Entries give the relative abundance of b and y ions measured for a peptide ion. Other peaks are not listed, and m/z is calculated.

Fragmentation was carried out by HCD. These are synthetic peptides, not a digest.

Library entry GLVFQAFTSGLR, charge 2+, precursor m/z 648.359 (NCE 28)
171.113 <24> b2
175.119 <6> y1
270.181 <59> b3
288.203 <2> y2
340.690 <1> y6(2+)
345.224 <9> y3
376.208 <1> y7(2+)
417.250 <8> b4
432.257 <15> y4
440.238 <5> y8(2+)
513.772 <13> y9(2+)
533.304 <29> y5
545.308 <3> b5
563.306 <3> y10(2+)
616.345 <5> b6
619.848 <1> y11(2+)
680.373 <59> y6
751.410 <100> y7
763.414 <2> b7
864.461 <1> b8
879.468 <64> y8
1008.515 <1> b10
1026.537 <68> y9
1125.605 <9> y10

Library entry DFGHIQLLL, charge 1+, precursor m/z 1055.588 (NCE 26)
457.183 <48> b4
486.329 <1> y4
570.267 <58> b5
599.413 <2> y5
698.326 <61> b6
736.472 <7> y6
793.493 <4> y7
811.410 <99> b7
924.494 <100> b8
940.561 <5> y8

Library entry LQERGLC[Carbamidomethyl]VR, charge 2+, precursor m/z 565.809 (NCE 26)
175.119 <100> y1
242.150 <44> b2
371.193 <7> b3
380.716 <51> y6(2+)
429.219 <9> b7(2+)
434.218 <7> y3
445.237 <9> y7(2+)
604.324 <33> y5
857.430 <26> b7
956.498 <46> b8

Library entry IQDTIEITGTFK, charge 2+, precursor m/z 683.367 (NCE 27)
147.113 <3> y1
242.150 <47> b2
294.181 <5> y2
357.177 <15> b3
395.229 <2> y3
452.250 <9> y4
458.225 <10> b4
553.298 <21> y5
571.309 <3> b5
626.825 <8> y11(2+)
666.382 <16> y6
700.351 <2> b6
795.425 <40> y7
908.509 <18> y8
1009.556 <21> y9
1124.583 <100> y10
1252.642 <7> y11

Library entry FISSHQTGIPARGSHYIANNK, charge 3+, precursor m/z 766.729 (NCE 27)
147.113 <13> y1
261.156 <48> y2
261.160 <48> b2
375.199 <17> y3
446.236 <29> y4
572.283 <21> b5
648.346 <15> b12(2+)
664.347 <42> y12(2+)
700.341 <19> b6
720.889 <12> y13(2+)
788.903 <26> b15(2+)
799.924 <43> y15(2+)
863.953 <53> y16(2+)
870.434 <25> b16(2+)
926.976 <15> b17(2+)
932.482 <27> y17(2+)
975.998 <26> y18(2+)
1019.514 <100> y19(2+)
1019.516 <100> b19(2+)

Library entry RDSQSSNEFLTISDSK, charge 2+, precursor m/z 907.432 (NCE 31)
147.113 <25> y1
234.145 <96> y2
272.135 <7> b2
349.172 <25> y3
436.204 <100> y4
526.226 <9> b9(2+)
549.288 <35> y5
582.768 <8> b10(2+)
633.291 <31> b11(2+)
650.336 <45> y6
763.420 <9> y7
775.333 <6> b7
904.375 <36> b8
910.488 <10> y8
1039.531 <8> y9
1051.444 <43> b9
1164.528 <52> b10
1265.576 <52> b11
1378.660 <54> b12
1580.719 <55> b14
1667.751 <9> b15

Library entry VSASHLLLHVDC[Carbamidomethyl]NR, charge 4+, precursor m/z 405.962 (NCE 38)
175.119 <37> y1
187.108 <5> b2
225.100 <57> y3(2+)
400.677 <54> y6(2+)
426.224 <10> y10(3+)
449.193 <82> y3
457.219 <12> y7(2+)
564.219 <100> y4
570.303 <13> y9(2+)
663.288 <100> y5
682.349 <5> y11(2+)
800.347 <53> y6
913.431 <27> y7
1026.515 <23> y8

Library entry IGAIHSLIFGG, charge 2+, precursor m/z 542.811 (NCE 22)
133.061 <34> y2
171.113 <3> b2
242.150 <2> b3
280.129 <73> y3
346.708 <1> b7(2+)
355.234 <1> b4
393.213 <6> y4
403.250 <6> b8(2+)
476.784 <25> b9(2+)
486.269 <1> y10(2+)
492.293 <4> b5
505.295 <17> b10(2+)
506.297 <1> y5
579.325 <3> b6
593.329 <2> y6
692.409 <22> b7
730.388 <3> y7
805.493 <100> b8
843.472 <2> y8
914.509 <3> y9
952.561 <38> b9
971.531 <7> y10
1009.583 <1> b10

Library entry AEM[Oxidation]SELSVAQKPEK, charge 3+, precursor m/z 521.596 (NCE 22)
147.113 <2> y1
201.087 <26> b2
348.122 <5> b3
350.703 <2> y6(2+)
373.208 <1> y3
400.237 <3> y7(2+)
443.753 <2> y8(2+)
500.295 <8> y9(2+)
564.817 <6> y10(2+)
608.333 <40> y11(2+)
629.362 <2> y5
677.281 <1> b6
681.850 <100> y12(2+)
700.399 <5> y6
746.372 <7> y13(2+)
886.499 <2> y8

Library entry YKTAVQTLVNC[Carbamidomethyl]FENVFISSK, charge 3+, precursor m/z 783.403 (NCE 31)
147.113 <10> y1
234.145 <17> y2
292.166 <19> b2
321.177 <100> y3
393.213 <6> b3
396.716 <12> b7(2+)
434.261 <40> y4
453.258 <10> b8(2+)
464.250 <6> b4
502.792 <2> b9(2+)
535.779 <5> y9(2+)
559.814 <5> b10(2+)
563.319 <22> b5
581.329 <70> y5
615.795 <14> y10(2+)
639.829 <12> b11(2+)
672.816 <6> y11(2+)
680.398 <19> y6
691.377 <20> b6
722.350 <2> y12(2+)
792.425 <34> b7
794.441 <55> y7
834.906 <5> b14(2+)
884.440 <11> b15(2+)
905.509 <52> b8
923.483 <72> y8
1004.578 <24> b9
1070.552 <51> y9
1118.620 <12> b10
1230.582 <26> y10
1278.651 <5> b11
1344.625 <42> y11
1443.694 <10> y12